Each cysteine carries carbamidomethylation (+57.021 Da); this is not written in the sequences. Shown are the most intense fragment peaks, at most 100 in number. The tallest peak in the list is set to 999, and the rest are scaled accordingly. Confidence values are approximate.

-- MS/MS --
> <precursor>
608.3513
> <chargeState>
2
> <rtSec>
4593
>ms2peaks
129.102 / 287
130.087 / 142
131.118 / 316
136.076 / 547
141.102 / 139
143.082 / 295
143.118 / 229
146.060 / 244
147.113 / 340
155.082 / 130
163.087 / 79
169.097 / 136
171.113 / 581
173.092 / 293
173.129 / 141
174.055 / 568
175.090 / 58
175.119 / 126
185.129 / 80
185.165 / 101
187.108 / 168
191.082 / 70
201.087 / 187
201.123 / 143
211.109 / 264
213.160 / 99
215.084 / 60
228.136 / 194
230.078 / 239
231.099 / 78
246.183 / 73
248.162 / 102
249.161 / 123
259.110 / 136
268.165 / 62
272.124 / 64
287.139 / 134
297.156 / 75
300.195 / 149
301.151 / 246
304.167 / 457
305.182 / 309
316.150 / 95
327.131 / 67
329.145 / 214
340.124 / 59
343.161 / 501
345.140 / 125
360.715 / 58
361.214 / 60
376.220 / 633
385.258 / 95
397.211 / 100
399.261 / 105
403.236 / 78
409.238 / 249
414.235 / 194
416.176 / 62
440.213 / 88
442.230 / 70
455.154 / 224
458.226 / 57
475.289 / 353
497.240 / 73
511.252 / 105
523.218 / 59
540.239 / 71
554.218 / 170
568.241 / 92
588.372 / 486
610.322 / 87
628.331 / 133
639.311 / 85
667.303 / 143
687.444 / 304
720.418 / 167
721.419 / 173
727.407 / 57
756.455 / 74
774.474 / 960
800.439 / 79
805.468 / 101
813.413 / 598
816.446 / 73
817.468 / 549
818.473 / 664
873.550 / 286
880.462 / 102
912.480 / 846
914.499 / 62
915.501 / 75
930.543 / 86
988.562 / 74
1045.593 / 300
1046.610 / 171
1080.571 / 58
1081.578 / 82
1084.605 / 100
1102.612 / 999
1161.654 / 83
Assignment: IGGDVSVLVAGTK
Confidence: 99%
Error: +0.8 ppm; Matched intensity: 42%; Measured neutral mass: 1214.688 Da; Residues the ladder does not order: none
Fragment assignments:
m/z 147.113: y1
m/z 248.162: y2
m/z 305.182: y3
m/z 376.220: y4
m/z 475.289: y5
m/z 588.372: y6
m/z 687.444: y7
m/z 774.474: y8
m/z 873.550: y9
m/z 988.562: y10
m/z 1045.593: y11
m/z 1102.612: y12
m/z 171.113: b2
m/z 228.136: b3
m/z 343.161: b4
m/z 442.230: b5
m/z 628.331: b7
m/z 129.102: y1-H2O
m/z 130.087: y1-NH3
m/z 756.455: y8-H2O
m/z 1084.605: y12-H2O
m/z 511.252: b6-H2O
m/z 610.322: b7-H2O
m/z 143.118: a2
m/z 414.235: a5
m/z 230.078: GGD internal
m/z 272.124: GDV internal
m/z 329.145: GGDV internal
m/z 399.261: VSVL internal
Another precursor seems to contribute: AASDIAMTELPPTHPIR [z=3] - b2 143.082, y1 175.119, b4 345.140, y3 385.258, b5 458.226, y6 720.418, y7 817.468

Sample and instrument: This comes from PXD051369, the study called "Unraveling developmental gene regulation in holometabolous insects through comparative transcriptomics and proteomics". Sampled organism(s): Bombyx mori. Cleaved with trypsin. Fragmentation: HCD; instrument: Orbitrap Exploris 480.